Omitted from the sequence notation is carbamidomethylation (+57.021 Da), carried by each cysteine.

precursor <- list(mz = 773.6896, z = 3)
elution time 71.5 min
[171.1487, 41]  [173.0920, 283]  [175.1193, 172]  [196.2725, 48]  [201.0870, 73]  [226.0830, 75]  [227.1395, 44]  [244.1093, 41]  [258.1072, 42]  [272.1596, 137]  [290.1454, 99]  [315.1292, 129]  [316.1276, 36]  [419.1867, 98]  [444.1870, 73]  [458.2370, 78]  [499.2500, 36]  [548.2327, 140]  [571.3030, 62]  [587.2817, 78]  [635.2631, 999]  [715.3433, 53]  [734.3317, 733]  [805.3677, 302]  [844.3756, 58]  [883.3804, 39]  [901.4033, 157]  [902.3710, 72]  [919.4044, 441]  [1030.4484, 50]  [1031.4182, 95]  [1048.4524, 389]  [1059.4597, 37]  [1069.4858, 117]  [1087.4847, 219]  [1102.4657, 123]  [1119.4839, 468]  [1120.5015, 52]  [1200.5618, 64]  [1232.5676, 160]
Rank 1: TAVWEQEGWLAENAVSEEDR
Certainty: 0.99
Lower-ranked matches: n/a
PTMs: none | Calculated mass: 2318.0451 Da | Cleavages seen: 18 of 19 | Protein match: RRM domain-containing protein (SMACR_06729, A0A8S8ZQ38) | Protein's organism: Sordaria macrospora | Precursor neutral mass: 2318.047 Da | Order taken from the database: T1-A2
Marked peaks:
y1	175.1193
y2	290.1454
y3	419.1867
y4	548.2327
y5	635.2631
y6	734.3317
y7	805.3677
y8	919.4044
y9	1048.4524
y10	1119.4839
y11	1232.5676
b2	173.0920
b3	272.1596
b4	458.2370
b5	587.2817
b6	715.3433
b7	844.3756
b8	901.4033
b9	1087.4847
b10	1200.5618
y8-17	902.3710
y9-18	1030.4484
y9-17	1031.4182
y10-17	1102.4657
b8-18	883.3804
b9-18	1069.4858
AE internal	201.0870
GW internal	244.1093
EQ internal	258.1072
QEG internal	315.1292
WE internal	316.1276
WEQ internal	444.1870

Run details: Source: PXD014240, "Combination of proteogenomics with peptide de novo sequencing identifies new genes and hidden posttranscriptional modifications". The sample originates from Sordaria macrospora. Sample conditions: strain: R19027 (wild type); genotype: wild type; genome: PRJNA391581; material: mycelium; time: 7 days; medium: BMM liquid medium; method: trypsin digestion, pH 8. Digestion was done with trypsin.